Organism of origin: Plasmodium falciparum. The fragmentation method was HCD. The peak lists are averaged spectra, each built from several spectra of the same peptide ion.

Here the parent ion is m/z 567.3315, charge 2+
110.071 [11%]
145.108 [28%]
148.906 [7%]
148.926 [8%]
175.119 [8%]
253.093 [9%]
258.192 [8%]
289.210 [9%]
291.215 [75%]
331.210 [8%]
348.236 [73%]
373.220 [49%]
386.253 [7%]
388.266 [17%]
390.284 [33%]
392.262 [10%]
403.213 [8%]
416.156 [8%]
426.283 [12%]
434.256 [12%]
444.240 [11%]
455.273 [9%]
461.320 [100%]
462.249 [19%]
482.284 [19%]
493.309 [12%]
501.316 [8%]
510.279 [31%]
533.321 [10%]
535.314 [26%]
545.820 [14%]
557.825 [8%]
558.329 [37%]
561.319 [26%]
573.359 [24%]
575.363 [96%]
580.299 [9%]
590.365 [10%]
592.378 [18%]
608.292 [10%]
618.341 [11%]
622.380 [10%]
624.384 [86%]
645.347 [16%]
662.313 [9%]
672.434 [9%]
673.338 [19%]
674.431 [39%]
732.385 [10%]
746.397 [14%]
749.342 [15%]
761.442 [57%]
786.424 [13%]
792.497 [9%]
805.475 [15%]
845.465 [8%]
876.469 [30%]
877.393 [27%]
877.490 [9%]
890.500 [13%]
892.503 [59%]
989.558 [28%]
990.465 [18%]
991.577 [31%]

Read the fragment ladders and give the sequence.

The precursor at m/z 567.3315, charge 2+, has a neutral mass of 1132.648 Da.

In the y series, reading runs from the C-terminus and begins at water plus a proton (19.018):
y1 291.215: +272.197 = K(+144.10)
y2 348.236: +57.021 = G
y3 461.320: +113.084 = L/I
y4 624.384: +163.064 = Y
y5 761.442: +137.058 = H
y6 876.469: +115.027 = D
MH+ - last y ion: 257.19 = L/I with the terminal +144.10

b series (read from the N-terminus; start 1.007, a proton):
b1 258.192: +257.185 = L/I with the terminal +144.10
b2 373.220: +115.028 = D
b3 510.279: +137.059 = H
b4 673.338: +163.059 = Y
b5 786.424: +113.086 = L/I
Going from the last b ion to the whole peptide (MH+ minus water): 329.22 = possibly G + K(+144.10)

Matched to (itraq4)-IDHYLGK(itraq4), 1132.648 Da calc. The ladders do not distinguish L from I.

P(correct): 99%
Interpreted peaks: 110.071 -> immonium H, 145.108 -> whole tag, 253.093 -> int DH, 258.192 -> b_1, 291.215 -> y_1, 331.210 -> y_2-NH3, 348.236 -> y_2, 373.220 -> b_2, 416.156 -> int DHY, 461.320 -> y_3, 482.284 -> a_3, 510.279 -> b_3, 558.329 -> precursor-H2O++, 624.384 -> y_4, 645.347 -> a_4, 673.338 -> b_4, 761.442 -> y_5, 786.424 -> b_5, 876.469 -> y_6